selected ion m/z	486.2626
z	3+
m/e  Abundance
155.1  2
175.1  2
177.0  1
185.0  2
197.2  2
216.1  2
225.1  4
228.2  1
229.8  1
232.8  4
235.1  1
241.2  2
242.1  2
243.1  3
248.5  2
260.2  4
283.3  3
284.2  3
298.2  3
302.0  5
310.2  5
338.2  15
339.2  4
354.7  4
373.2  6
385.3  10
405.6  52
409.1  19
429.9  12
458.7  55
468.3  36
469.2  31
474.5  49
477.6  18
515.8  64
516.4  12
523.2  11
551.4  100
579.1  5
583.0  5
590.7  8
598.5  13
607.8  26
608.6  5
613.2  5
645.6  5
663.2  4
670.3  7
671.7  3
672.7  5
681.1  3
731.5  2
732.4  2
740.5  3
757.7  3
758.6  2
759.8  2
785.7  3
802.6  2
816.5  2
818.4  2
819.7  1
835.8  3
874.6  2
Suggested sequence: ELLANFGM[Oxidation]PFR[Label:13C(6)15N(4)]K[Label:13C(6)15N(2)]
P(correct): 99%
Monoisotopic mass: 1455.7663 Da
Precursor mass error: -0.2 ppm
Backbone bonds with an ion: 7 of 11
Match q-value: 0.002
Protein: Large ribosomal subunit protein uL5 (rplE, A6QJ80)
Protein's organism: Staphylococcus aureus
Identified fragments:
b2-H2O	225.1
b2	243.1
b3-H2O	338.2
b7++	373.2
y6++	385.3
y10+++	405.6
b4-H2O	409.1
y7++	458.7
y3	468.3
y8++	515.8
b5-H2O	523.2
y9++	551.4
y10++	607.8
b6-H2O	670.3

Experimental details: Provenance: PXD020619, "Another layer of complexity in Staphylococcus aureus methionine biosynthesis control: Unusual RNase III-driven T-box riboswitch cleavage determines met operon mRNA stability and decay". The sample derives from Staphylococcus aureus subsp. aureus str. Newman. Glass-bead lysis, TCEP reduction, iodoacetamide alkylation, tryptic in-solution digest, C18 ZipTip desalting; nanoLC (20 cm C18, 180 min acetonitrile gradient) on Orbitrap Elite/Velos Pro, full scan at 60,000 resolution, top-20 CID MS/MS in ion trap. Experimental condition: strain: Newman; material: cells; medium: chemically defined medium without methionine; treatment: methionine addition after methionine deprivation; dose: 10 mM methionine. The peptides result from digestion with trypsin. Fragment tolerance: 0.5 m/z.